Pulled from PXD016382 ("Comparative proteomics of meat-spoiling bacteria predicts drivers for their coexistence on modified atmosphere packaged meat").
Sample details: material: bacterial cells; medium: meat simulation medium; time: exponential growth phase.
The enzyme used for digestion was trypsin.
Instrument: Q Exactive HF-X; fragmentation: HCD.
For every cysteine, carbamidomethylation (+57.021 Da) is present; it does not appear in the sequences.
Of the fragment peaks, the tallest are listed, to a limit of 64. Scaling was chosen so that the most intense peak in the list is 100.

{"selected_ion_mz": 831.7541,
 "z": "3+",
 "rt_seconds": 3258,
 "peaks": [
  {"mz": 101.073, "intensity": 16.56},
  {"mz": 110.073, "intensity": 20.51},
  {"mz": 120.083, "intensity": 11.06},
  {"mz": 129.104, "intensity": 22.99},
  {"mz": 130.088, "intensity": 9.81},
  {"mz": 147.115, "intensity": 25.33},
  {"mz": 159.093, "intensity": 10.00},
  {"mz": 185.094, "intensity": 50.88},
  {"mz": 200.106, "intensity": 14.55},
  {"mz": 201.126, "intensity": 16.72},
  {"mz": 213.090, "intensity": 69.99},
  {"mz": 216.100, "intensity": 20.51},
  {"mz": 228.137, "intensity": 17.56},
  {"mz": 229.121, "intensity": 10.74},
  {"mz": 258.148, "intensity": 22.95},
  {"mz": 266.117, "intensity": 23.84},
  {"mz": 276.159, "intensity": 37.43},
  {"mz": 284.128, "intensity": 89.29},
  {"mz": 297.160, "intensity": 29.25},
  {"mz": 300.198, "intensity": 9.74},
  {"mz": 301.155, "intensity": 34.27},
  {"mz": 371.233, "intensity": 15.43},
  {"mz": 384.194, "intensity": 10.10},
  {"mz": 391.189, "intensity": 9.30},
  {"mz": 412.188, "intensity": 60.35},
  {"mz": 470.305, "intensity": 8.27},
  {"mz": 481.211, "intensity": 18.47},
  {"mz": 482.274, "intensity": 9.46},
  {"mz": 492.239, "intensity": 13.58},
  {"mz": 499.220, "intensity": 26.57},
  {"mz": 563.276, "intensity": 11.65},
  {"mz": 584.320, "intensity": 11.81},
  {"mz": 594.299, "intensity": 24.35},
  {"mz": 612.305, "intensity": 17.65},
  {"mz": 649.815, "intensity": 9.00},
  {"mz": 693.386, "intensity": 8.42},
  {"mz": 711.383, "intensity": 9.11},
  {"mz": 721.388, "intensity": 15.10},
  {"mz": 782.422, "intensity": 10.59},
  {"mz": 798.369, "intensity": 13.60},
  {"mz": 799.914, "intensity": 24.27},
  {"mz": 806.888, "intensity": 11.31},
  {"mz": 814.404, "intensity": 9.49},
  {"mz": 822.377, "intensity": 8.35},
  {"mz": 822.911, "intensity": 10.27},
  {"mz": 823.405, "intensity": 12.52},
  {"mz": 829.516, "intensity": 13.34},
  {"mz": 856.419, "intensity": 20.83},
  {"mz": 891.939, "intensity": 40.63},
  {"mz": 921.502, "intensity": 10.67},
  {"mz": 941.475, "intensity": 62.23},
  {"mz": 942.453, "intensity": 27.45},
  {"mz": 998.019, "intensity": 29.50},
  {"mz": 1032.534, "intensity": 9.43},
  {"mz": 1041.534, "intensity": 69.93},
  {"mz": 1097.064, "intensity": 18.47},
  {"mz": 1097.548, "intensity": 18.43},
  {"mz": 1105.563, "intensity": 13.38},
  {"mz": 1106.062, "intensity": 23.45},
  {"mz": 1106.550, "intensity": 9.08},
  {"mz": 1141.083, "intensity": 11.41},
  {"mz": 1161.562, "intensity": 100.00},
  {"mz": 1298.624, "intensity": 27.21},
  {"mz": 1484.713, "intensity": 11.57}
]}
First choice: DPAQSIVAVQWHPELMQATDEK [very strong]
Calculated monoisotopic mass: 2492.2006 Da
Precursor mass error: +16.0 ppm
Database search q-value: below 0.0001
Protein's organism: Carnobacterium divergens
Precursor neutral mass: 2492.240 Da
Stretches of unproven order: D1-P2, P13-L15, M16-Q17
Explained peaks:
101.073 immonium Q
110.073 immonium H
129.104 y1-H2O
130.088 y1-NH3
147.115 y1
159.093 immonium W
185.094 a2
200.106 int AQ
201.126 int SI
213.090 b2
216.100 int QS
228.137 int VQ
258.148 y2-H2O
266.117 b3-H2O
276.159 y2
284.128 b3
297.160 int PAQ
300.198 int SIV
301.155 int QAT
371.233 int SIVA
384.194 a4
391.189 y3
412.188 b4
481.211 b5-H2O
492.239 y4
499.220 b5
563.276 y5
594.299 b6-H2O
612.305 b6
649.815 y11²⁺
711.383 b7
782.422 b8
798.369 y13-NH3²⁺
806.888 y13²⁺
822.377 y7
856.419 y14²⁺
891.939 y15²⁺
941.475 y16²⁺
998.019 y17²⁺
1032.534 y18-H2O²⁺
1041.534 y18²⁺
1105.563 y19²⁺
1106.062 y19²⁺ isotope
1141.083 y20²⁺
1161.562 y10
1298.624 y11
1484.713 y12